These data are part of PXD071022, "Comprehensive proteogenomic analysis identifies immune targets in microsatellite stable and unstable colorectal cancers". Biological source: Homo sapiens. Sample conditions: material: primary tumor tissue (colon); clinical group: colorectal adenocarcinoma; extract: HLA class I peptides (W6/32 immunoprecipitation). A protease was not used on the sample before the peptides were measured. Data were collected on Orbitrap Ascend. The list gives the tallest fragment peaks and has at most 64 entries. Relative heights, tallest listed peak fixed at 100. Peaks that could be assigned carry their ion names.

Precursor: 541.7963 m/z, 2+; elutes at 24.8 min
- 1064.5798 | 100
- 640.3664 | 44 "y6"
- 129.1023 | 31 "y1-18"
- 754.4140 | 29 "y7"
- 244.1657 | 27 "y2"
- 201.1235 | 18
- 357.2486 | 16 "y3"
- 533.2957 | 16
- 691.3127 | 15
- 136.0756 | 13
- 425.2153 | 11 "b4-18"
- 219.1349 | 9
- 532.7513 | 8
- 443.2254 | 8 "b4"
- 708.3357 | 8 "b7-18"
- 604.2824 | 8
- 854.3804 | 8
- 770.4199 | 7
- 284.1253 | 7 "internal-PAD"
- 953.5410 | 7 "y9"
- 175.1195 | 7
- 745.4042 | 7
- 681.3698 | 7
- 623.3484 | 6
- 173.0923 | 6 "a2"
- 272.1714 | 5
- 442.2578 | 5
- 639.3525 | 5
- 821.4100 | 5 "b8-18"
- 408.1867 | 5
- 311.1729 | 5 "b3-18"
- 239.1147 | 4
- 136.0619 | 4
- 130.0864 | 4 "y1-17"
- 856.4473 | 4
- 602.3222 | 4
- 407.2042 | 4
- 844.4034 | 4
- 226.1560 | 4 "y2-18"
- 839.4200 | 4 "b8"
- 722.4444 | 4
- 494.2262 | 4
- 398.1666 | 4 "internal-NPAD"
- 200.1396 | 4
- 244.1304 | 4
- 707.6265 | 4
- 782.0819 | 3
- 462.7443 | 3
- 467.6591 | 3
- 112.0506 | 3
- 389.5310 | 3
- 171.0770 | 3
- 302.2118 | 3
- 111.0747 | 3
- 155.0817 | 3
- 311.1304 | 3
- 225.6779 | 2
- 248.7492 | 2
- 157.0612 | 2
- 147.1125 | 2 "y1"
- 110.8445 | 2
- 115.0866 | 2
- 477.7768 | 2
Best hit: EAKNPADLPK
Confidence: confident
Close rivals: n/a
Calculated monoisotopic mass: 1081.5768 Da; Precursor mass error: +1.2 ppm; Explained intensity: 40%; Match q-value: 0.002